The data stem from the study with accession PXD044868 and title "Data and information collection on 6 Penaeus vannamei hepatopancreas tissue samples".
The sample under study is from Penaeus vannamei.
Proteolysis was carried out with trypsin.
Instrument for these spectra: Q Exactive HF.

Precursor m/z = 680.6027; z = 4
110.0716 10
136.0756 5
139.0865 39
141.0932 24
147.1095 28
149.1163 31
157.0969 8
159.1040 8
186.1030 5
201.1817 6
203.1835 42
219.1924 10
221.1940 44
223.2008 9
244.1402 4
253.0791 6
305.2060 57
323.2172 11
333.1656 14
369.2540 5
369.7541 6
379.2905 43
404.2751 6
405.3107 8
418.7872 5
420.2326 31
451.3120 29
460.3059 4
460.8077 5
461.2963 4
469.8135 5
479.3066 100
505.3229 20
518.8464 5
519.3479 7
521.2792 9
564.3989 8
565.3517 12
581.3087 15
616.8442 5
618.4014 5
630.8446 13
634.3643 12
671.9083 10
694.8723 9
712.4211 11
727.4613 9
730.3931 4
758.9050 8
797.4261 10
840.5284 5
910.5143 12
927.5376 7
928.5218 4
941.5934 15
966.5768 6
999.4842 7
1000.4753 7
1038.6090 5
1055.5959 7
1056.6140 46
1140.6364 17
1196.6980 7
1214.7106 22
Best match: (+304.21)-VTIHYENVQAGM(+15.99)ESQFNK(+304.21) (prob. 0.99)
Calculated mass: 2718.3897 Da; Intensity explained: 15%; Backbone bonds with an ion: 11 of 17; Measured neutral mass: 2718.382 Da; Specificity: one end was not made by the enzyme; Residues whose order the peaks leave open: H4-N7, M12-Q15
Assigned peaks:
- 451.3120: y1
- 565.3517: y2
- 712.4211: y3
- 404.2751: b1
- 505.3229: b2
- 618.4014: b3
- 581.3087: b7++
- 630.8446: b8++
- 694.8723: b9++
- 730.3931: b10++
- 758.9050: b11++
- 110.0716: imm. H
- 136.0756: imm. Y